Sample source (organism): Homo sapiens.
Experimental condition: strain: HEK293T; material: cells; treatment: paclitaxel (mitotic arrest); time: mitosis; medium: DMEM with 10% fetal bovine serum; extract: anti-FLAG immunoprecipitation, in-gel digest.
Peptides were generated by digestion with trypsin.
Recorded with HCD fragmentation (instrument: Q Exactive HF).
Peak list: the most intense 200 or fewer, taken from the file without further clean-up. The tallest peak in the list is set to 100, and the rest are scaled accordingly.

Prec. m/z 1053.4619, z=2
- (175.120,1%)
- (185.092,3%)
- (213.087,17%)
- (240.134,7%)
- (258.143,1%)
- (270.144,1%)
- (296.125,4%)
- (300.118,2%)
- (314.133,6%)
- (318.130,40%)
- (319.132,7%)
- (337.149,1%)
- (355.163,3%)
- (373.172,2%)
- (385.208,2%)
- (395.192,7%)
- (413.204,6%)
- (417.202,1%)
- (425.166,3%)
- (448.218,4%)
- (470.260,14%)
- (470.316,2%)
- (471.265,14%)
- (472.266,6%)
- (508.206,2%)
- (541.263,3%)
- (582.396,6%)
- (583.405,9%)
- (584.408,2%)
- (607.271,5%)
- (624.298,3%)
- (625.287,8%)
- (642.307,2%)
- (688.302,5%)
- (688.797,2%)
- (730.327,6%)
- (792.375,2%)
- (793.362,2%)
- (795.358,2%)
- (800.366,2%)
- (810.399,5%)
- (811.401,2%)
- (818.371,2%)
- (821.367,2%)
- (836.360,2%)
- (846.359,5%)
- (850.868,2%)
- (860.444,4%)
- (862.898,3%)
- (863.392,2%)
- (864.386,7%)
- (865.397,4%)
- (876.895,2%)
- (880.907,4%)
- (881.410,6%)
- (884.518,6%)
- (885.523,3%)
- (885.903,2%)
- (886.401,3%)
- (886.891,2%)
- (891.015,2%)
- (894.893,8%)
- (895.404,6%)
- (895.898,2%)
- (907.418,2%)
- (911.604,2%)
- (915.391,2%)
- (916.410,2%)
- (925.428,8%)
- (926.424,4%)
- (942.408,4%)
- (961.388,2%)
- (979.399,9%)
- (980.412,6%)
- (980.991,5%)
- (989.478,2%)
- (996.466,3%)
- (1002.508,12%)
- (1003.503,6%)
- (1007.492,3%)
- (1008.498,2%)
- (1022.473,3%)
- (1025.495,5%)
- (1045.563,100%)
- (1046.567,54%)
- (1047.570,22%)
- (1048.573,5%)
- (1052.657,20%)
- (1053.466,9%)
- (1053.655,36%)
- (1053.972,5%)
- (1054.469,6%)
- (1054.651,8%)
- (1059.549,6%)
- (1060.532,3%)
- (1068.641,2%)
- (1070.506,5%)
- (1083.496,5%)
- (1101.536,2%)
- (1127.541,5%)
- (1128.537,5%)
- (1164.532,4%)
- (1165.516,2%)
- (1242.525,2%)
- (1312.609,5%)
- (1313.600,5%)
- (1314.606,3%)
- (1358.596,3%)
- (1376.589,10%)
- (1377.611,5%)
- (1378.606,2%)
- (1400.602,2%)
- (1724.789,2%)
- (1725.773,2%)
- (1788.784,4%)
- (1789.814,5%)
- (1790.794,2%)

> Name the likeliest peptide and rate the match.
EKDSVM(ox)SAN(deam)GKPDPDTVPDS (very high)

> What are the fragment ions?
240.134 (b2-H2O); 258.143 (b2); 296.125 (internal PDT-H2O); 300.118 (y3-H2O); 314.133 (internal PDT); 318.130 (y3); 319.132 (y3 13C); 355.163 (b3-H2O); 373.172 (b3); 413.204 (internal PDTV); 417.202 (y4); 425.166 (internal PDPD); 541.263 (b5-H2O); 625.287 (internal PDPDTV); 642.307 (b6-CH4SO); 688.302 (b6-H2O); 730.327 (y7); 836.360 (b16-H2O²⁺); 846.359 (b8-H2O); 864.386 (b8); 865.397 (b8 13C); 885.903 (b17-H2O²⁺); 886.401 (b17-NH3²⁺); 894.893 (b17²⁺); 942.408 (y9); 961.388 (b9-H2O); 979.399 (b9); 1053.466 (prec²⁺); 1053.972 (prec²⁺ 13C); 1054.469 (prec²⁺ 13C2); 1070.506 (y10); 1127.541 (y11); 1128.537 (y11 13C); 1164.532 (b11); 1242.525 (y12); 1312.609 (b13-CH4SO); 1358.596 (b13-H2O); 1376.589 (b13); 1400.602 (y14); 1724.789 (b17-CH4SO); 1788.784 (b17)